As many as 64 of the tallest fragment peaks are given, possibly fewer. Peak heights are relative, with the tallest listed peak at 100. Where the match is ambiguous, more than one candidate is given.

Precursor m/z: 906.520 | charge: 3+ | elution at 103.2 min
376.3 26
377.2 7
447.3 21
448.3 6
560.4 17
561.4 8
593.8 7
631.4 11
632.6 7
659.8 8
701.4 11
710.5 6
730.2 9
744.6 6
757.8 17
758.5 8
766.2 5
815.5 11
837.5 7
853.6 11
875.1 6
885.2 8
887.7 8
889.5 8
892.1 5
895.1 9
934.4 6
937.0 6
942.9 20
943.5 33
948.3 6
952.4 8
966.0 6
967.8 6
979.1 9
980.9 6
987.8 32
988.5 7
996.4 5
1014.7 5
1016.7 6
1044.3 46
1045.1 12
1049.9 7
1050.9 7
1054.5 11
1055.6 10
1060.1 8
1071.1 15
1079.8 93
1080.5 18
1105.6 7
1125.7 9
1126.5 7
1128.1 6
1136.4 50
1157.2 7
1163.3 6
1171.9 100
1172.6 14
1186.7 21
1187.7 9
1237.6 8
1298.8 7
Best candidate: [TMT6plex]-QLQELNVAYNGAGDTVALALAK[TMT6plex] - 90%
Monoisotopic mass: 2716.5165 Da; Intensity explained: 61%; Backbone bonds with an ion: 11 of 21; Protein match: NLR family member X1 (Nlrx1, Q3TL44); Taxon: Mus musculus; Neutral mass: 2716.538 Da
Explained peaks:
376.3 26 <y1>
377.2 7 <y1+i>
447.3 21 <y2>
448.3 6 <y2+i>
560.4 17 <y3>
561.4 8 <y3+i>
593.8 7 <unassigned>
631.4 11 <y4>
632.6 7 <unassigned>
659.8 8 <unassigned>
701.4 11 <unassigned>
710.5 6 <b4-H2O>
730.2 9 <b11^2>
744.6 6 <y5>
757.8 17 <unassigned>
758.5 8 <unassigned>
766.2 5 <unassigned>
815.5 11 <y6>
837.5 7 <unassigned>
853.6 11 <unassigned>
875.1 6 <unassigned>
885.2 8 <unassigned>
887.7 8 <unassigned>
889.5 8 <unassigned>
892.1 5 <unassigned>
895.1 9 <unassigned>
934.4 6 <unassigned>
937.0 6 <unassigned>
942.9 20 <unassigned>
943.5 33 <b16-H2O^2>
948.3 6 <unassigned>
952.4 8 <b16^2>
966.0 6 <unassigned>
967.8 6 <unassigned>
979.1 9 <unassigned>
980.9 6 <unassigned>
987.8 32 <b17^2>
988.5 7 <unassigned>
996.4 5 <unassigned>
1014.7 5 <unassigned>
1016.7 6 <unassigned>
1044.3 46 <b18^2>
1045.1 12 <unassigned>
1049.9 7 <unassigned>
1050.9 7 <unassigned>
1054.5 11 <b7>
1055.6 10 <unassigned>
1060.1 8 <y19^2>
1071.1 15 <b19-H2O^2 or b19-NH3^2>
1079.8 93 <b19^2>
1080.5 18 <unassigned>
1105.6 7 <unassigned>
1125.7 9 <b8>
1126.5 7 <unassigned>
1128.1 6 <unassigned>
1136.4 50 <b20^2>
1157.2 7 <unassigned>
1163.3 6 <unassigned>
1171.9 100 <b21^2>
1172.6 14 <unassigned>
1186.7 21 <unassigned>
1187.7 9 <y10>
1237.6 8 <unassigned>
1298.8 7 <unassigned>

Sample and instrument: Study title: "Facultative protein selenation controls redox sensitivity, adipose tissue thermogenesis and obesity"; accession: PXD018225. The sample was prepared from Mus musculus. Peptides were generated by digestion with trypsin. Run on LTQ Orbitrap Velos, fragmented with CID. Expect fragment mass errors of up to 0.5 m/z.